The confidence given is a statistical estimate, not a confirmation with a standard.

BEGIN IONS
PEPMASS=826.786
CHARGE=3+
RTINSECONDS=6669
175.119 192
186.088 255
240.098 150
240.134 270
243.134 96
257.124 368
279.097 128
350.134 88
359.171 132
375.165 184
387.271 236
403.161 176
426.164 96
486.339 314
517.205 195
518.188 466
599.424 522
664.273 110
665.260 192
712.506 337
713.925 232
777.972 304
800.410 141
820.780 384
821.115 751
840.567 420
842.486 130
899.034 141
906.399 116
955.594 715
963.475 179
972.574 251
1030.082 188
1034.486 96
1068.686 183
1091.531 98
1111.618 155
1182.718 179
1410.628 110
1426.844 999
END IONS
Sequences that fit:
1. QGAYDFIEKPFNIDQLLVVIR [confident]
Molecular formula: C116H180N28O32
Matched intensity: 90%
Backbone bonds with an ion: 17 of 20
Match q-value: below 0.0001
Protein match: Nif-specific regulatory protein (Pden_4127, A1B9J7)
Order not fixed by the main ion series: Q1-G2, P10-F11, V19-I20
Fragment assignments:
- y12, 1426.844
- precursor-NH3+++, 821.115
- y8, 955.594
- y5, 599.424
- b5-NH3, 518.188
- y7, 840.567
- precursor-H2O+++, 820.780
- b3, 257.124
- y6, 712.506
- y4, 486.339
- y13++, 777.972
- b2, 186.088
- y16++, 972.574
- y3, 387.271
- y12++, 713.925
- b5-H2O, 517.205
- b6-NH3, 665.260
- y1, 175.119
- y17++, 1030.082
- y9, 1068.686
- y10, 1182.718
- b4-NH3, 403.161
- y18++, 1111.618
- b3-NH3, 240.098
- y15++, 899.034
- internal-PFN, 359.171
- y14++, 842.486
- internal-YD, 279.097
- b8-H2O, 906.399
- b6-H2O, 664.273
- b9-H2O, 1034.486
- internal-YDF, 426.164
- internal-IE, 243.134
- internal-AYD, 350.134

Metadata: The sample comes from Paracoccus denitrificans SD1. Conditions of this sample: material: cells. The protein sample was treated with trypsin for digestion. Instrument: Orbitrap Exploris 480; fragmentation: HCD.